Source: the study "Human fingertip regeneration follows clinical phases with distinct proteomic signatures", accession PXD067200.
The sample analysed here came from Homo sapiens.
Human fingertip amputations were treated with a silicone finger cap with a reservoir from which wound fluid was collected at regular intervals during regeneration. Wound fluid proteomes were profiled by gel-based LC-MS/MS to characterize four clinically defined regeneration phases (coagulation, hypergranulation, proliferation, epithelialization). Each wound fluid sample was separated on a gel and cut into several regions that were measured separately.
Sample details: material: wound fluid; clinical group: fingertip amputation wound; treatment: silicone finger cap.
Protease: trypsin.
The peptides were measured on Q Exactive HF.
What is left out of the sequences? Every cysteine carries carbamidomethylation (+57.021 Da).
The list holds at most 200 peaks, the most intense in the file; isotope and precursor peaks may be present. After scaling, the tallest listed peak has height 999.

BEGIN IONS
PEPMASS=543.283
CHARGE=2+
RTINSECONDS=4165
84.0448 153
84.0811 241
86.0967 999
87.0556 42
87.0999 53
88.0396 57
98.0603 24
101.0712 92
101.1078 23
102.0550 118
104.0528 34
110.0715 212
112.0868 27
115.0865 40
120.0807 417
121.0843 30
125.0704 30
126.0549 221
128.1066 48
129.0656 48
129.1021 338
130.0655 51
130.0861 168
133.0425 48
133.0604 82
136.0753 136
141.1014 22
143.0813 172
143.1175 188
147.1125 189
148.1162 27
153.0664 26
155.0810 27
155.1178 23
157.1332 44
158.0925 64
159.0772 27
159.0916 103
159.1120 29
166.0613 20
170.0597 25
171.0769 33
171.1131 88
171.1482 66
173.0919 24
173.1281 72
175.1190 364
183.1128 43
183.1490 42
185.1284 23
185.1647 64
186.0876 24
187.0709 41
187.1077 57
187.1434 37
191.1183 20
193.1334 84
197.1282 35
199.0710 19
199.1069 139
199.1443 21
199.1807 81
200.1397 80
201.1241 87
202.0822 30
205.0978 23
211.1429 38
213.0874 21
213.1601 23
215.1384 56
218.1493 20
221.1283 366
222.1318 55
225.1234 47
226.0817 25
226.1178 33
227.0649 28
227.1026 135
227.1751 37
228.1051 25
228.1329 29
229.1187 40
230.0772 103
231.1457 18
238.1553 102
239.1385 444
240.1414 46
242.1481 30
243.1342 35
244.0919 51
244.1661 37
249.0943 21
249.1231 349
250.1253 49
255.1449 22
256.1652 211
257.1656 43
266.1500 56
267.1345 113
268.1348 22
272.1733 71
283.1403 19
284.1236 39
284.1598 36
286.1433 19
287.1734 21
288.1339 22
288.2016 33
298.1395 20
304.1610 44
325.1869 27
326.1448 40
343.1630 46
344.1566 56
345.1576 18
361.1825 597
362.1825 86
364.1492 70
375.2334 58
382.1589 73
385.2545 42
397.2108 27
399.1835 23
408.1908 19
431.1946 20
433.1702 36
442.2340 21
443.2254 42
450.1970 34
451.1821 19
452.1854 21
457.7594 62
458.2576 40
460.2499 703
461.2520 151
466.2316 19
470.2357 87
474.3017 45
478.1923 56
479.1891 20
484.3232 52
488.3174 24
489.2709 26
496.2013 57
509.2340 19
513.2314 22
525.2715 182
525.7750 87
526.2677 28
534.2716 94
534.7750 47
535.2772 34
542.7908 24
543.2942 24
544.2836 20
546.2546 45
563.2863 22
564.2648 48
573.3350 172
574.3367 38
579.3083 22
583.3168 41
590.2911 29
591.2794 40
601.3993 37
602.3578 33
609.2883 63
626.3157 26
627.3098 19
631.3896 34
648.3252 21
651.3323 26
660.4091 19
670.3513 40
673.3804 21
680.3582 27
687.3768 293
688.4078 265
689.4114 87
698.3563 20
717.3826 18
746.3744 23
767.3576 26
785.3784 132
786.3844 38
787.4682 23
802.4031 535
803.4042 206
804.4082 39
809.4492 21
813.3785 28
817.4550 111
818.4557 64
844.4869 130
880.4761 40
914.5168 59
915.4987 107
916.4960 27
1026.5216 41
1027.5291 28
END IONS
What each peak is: 84.0448 immonium E-H2O | 86.0967 immonium L/I | 87.0556 immonium N | 87.0999 immonium L/I 13C | 88.0396 immonium D | 101.0712 immonium Q | 102.0550 immonium E | 112.0868 immonium R-NH3 | 143.0813 a1+ | 158.0925 y1-NH3+ | 171.0769 b1+ | 175.1190 y1+ | 256.1652 a2+ | 257.1656 a2+ 13C | 266.1500 b2-H2O+ | 267.1345 b2-NH3+ | 268.1348 b2-NH3+ 13C | 284.1598 b2+ | 287.1734 y5++ | 304.1610 y2+ | 343.1630 internal LDN | 344.1566 y3-NH3+ | 345.1576 y3-NH3+ 13C | 361.1825 y3+ | 362.1825 y3+ 13C | 382.1589 b3-NH3+ | 399.1835 b3+ | 443.2254 y4-NH3+ | 460.2499 y4+ | 461.2520 y4+ 13C | 496.2013 b4-NH3+ | 513.2314 b4+ | 534.2716 prec-H2O++ | 534.7750 prec-H2O++ 13C | 535.2772 prec-H2O++ 13C2 | 573.3350 y5+ | 574.3367 y5+ 13C | 609.2883 b5-NH3+ | 626.3157 b5+ | 670.3513 y6-NH3+ | 687.3768 y6+ | 785.3784 y7-NH3+ | 786.3844 y7-NH3+ 13C | 802.4031 y7+ | 803.4042 y7+ 13C | 804.4082 y7+ 13C2
Top hit: (+42.01)-QLDNIVGER
Reliability: weak
Neutral mass: 1084.551 Da